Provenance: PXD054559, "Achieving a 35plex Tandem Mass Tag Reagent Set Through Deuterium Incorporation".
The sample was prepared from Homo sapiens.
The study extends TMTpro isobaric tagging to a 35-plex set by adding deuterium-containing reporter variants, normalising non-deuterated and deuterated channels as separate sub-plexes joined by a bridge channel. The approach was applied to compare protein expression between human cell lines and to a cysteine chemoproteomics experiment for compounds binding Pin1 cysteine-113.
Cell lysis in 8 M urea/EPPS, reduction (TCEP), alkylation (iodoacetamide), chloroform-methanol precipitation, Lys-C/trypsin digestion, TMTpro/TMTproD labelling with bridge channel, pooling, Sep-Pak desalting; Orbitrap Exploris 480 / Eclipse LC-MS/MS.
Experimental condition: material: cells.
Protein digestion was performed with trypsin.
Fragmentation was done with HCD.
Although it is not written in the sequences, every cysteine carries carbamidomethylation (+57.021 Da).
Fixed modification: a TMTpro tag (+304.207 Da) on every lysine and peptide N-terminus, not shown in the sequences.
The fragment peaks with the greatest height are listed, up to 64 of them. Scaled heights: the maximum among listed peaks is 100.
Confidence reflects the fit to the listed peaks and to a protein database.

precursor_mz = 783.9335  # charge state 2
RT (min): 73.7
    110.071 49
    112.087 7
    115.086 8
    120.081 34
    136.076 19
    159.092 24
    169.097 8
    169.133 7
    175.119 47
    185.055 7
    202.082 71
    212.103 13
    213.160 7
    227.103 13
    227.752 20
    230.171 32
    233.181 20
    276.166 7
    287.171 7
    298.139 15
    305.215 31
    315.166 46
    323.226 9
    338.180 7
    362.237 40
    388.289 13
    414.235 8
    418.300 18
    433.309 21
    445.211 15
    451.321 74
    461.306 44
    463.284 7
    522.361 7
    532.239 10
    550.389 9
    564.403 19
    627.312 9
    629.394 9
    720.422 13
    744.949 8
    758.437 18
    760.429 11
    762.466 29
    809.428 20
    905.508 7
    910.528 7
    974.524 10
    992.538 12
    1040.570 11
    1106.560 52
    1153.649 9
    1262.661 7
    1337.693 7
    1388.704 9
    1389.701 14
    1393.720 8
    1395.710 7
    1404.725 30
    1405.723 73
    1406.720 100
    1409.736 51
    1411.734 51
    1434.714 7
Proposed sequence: GVPAEFSIWTR
Confidence: 0.99
Other contenders: none found
Calculated monoisotopic mass: 1565.8527 Da
Matched intensity: 31%
Bond coverage: 8 of 10
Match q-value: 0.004
Specificity: one end was not made by the enzyme
Fragment ions: 175.119 is y1 +R, 276.166 is y2 +T, 809.428 is y6, 1106.560 is y9 +PAE, 362.237 is b1 +G, 461.306 is b2 +V, 629.394 is b4 +PA, 758.437 is b5 +E, 905.508 is b6 +F, 992.538 is b7 +S, 974.524 is b7-H2O, 433.309 is a2, 298.139 is internal-PAE, 445.211 is internal-PAEF, 532.239 is internal-PAEFS, 112.087 is imm R-NH3, 120.081 is imm F, 159.092 is imm W, 305.215 is whole tag